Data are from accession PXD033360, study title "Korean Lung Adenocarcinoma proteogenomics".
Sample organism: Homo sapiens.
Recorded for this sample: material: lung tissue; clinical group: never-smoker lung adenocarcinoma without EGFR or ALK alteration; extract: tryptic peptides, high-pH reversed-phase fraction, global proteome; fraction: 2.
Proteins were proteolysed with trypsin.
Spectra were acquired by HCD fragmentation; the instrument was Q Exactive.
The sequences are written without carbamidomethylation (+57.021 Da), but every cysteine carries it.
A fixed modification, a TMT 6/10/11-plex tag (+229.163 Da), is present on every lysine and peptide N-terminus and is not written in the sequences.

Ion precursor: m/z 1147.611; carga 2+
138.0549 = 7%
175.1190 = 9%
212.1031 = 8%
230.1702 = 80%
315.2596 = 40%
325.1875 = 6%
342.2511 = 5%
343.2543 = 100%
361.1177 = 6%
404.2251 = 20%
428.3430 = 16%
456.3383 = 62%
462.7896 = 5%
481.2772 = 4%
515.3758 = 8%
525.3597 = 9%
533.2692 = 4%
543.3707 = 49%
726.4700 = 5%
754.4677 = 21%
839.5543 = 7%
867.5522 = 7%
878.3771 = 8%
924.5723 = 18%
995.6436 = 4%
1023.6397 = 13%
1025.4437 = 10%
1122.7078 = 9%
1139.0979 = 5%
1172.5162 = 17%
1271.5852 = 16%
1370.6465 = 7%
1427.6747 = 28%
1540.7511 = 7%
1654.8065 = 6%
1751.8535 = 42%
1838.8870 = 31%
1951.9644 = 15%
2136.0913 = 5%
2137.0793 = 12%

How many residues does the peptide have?
19 residues.

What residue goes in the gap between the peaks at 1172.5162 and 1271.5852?
Spacing 99.0690 -> valine (V), residue mass 99.0684.

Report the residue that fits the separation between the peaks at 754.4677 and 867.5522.
Delta = 113.0845; match: leucine or isoleucine (L/I) (residue mass 113.0841).

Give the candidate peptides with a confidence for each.
LISPNLGVVFFNACEAASR
Certainty: confident, 99%

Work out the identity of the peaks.
mz,ion
175.1190,y(1)
212.1031,int(PN)
230.1702,cleaved tag
315.2596,a(1)
325.1875,int(PNL)
343.2543,b(1)
361.1177,int(ACE)
404.2251,y(4)
428.3430,a(2)
456.3383,b(2)
481.2772,int(PNLGV)
515.3758,a(3)
525.3597,b(3)-H2O
533.2692,y(5)
543.3707,b(3)
726.4700,a(5)
754.4677,b(5)
839.5543,a(6)
867.5522,b(6)
878.3771,y(8)
924.5723,b(7)
995.6436,a(8)
1023.6397,b(8)
1025.4437,y(9)
1122.7078,b(9)
1139.0979,p-NH3 2+
1172.5162,y(10)
1271.5852,y(11)
1370.6465,y(12)
1427.6747,y(13)
1540.7511,y(14)
1654.8065,y(15)
1751.8535,y(16)
1838.8870,y(17)
1951.9644,y(18)